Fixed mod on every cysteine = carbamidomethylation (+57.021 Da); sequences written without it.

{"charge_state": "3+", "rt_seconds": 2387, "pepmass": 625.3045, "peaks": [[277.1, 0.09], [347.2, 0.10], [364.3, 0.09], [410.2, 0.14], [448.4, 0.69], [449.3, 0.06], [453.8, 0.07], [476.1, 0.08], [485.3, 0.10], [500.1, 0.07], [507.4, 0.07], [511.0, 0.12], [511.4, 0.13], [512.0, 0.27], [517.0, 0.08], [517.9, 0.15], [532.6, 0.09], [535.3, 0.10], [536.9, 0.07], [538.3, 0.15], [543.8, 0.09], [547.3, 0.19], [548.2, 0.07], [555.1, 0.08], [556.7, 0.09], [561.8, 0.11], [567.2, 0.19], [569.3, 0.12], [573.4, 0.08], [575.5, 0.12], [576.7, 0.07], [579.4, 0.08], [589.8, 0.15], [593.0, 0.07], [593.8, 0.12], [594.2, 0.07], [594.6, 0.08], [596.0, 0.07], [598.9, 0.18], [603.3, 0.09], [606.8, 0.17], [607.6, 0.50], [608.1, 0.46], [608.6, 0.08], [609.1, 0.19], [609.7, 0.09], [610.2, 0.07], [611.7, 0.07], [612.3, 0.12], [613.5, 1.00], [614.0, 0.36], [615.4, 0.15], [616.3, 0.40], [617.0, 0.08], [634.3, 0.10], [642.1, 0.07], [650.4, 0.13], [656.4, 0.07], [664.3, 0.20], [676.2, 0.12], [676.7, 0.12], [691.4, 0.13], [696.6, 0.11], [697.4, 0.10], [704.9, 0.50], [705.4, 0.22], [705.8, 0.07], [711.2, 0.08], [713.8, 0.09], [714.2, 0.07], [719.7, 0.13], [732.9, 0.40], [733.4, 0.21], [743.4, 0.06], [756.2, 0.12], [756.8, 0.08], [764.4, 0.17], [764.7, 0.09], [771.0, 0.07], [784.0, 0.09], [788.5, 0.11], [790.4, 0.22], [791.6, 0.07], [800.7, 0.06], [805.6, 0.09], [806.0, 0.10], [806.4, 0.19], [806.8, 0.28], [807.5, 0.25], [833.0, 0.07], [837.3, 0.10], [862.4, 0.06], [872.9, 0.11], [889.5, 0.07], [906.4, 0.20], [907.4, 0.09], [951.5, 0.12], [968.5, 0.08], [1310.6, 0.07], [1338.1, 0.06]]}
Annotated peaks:
448.4  y4
704.9  b13-H2O^2
616.3  y6-H2O
807.5  b7
790.4  b7-NH3 or y15-H2O^2
906.4  b8
664.3  b12^2
547.3  y5
598.9  y11^2
764.4  b14^2
691.4  y7
756.2  y14^2
535.3  b9^2
347.2  y3
634.3  y6
907.4  b8 M+1
277.1  b2
713.8  b13^2
805.6  y8
364.3  b3
968.5  y9
889.5  b8-NH3
453.8  b8^2
1310.6  b12-NH3
548.2  y5 M+1
449.3  y4 M+1
Possible sequences: {"IYSADQEVYNGSVTTAR": "very strong"}
Molecular formula: C80H124N22O30
Calculated mass: 1872.8854 Da
Mass error: +3.4 ppm
Matched intensity: 30%
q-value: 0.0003
Residues the ladder does not order: I1-Y2, A4-Q6, T15-R17

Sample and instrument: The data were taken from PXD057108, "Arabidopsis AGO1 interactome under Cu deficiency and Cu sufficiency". Derived from Arabidopsis thaliana. Sample conditions: strain: Col-0; material: seedlings; time: 12 days growth; extract: Strep-Tactin affinity purification of TST-AGO1 complexes. Protein cleavage by trypsin. Fragmentation: CID; instrument: Orbitrap Fusion. Fragment m/z values are accurate only to about 0.5.